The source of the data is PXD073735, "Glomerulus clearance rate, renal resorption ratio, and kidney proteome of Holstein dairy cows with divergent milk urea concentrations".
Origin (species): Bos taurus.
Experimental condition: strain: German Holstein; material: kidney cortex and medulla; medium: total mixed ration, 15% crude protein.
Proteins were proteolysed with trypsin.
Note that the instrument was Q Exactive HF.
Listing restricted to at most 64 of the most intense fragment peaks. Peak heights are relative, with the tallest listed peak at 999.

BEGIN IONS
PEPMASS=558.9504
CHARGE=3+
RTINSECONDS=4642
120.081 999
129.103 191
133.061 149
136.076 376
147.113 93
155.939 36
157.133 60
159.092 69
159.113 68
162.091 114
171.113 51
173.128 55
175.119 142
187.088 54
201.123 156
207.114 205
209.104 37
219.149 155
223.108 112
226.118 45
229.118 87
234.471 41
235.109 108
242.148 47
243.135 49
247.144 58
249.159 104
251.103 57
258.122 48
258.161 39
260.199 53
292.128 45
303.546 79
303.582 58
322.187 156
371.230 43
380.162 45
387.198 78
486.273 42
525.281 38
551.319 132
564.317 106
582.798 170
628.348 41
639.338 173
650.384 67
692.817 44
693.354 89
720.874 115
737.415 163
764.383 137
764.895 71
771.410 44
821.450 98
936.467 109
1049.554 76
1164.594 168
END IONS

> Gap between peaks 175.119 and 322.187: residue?
The peaks are 147.068 apart, matching phenylalanine (F) with residue mass 147.068.

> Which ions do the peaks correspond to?
y1 (175.12) | y2 (322.19) | y3 2+ (226.12) | y4 (564.32) | y5 (693.35) | y6 (821.45) | y7 (936.47) | y8 (1049.55) | y8 2+ (525.28) | y9 (1164.59) | y9 2+ (582.80) | y10 2+ (639.34) | y11 2+ (720.87) | y12 2+ (764.38) | b2 (235.11) | b3-H2O (380.16) | a2 (207.11) | int(ID-CO) (201.12) | int(SY-CO) (223.11) | int(ID) (229.12) | int(EL) (243.14) | int(SY) (251.10) | int(KEL) (371.23) | Imm-F (120.08) | Imm-Y (136.08)

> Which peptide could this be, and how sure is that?
FSYIDLDKELEFR
P(correct): 99%

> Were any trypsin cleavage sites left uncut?
No cut occurred after K8, so the count is 1.

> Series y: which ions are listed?
y1, y2, y3, y4, y5, y6, y7, y8, y9, y10, y11 and y12.

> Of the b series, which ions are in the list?
b2.